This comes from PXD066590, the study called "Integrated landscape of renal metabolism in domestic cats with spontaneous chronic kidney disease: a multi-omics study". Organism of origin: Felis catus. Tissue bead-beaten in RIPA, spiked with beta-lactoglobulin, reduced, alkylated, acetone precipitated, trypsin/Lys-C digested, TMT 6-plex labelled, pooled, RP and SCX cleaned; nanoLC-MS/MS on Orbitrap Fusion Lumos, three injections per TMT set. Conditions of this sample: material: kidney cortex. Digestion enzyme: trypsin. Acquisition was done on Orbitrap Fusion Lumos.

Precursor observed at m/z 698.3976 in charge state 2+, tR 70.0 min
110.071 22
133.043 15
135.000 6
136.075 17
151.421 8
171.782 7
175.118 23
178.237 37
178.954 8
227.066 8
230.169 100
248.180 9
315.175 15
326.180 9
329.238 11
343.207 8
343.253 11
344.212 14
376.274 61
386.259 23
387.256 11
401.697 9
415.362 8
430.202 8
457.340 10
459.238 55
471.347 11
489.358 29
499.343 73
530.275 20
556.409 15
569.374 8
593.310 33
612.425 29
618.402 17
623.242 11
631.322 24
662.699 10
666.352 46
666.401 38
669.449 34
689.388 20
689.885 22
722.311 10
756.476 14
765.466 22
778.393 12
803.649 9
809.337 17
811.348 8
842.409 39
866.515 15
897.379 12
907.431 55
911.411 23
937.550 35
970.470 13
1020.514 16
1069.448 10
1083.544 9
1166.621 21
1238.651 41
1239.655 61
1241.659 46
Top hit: (tmt)-NDATFEIK(tmt)
P(correct): 99%
PTMs: a TMT 6/10/11-plex tag on the N-terminus and a TMT 6/10/11-plex tag on K8; Monoisotopic mass: 1394.7811 Da; Precursor mass error: -0.3 ppm; Cleavages seen: 7 of 7; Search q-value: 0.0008; Source protein: Pyruvate dehydrogenase E1 component subunit alpha (PDHA1, A0ABI7VXN4); Location: 32-39; Taxon: Felis catus; Precursor neutral mass: 1394.781 Da; Specificity: one end was not made by the enzyme; Stretches of unproven order: none
Fragment ions:
mz,ion
376.27,y1
489.36,y2
618.40,y3
765.47,y4
866.52,y5
937.55,y6
344.21,b1
459.24,b2
530.28,b3
631.32,b4
778.39,b5
907.43,b6
1020.51,b7
471.35,y2-H2O
689.39,parent-H2O++
689.89,parent-NH3++
230.17,whole tag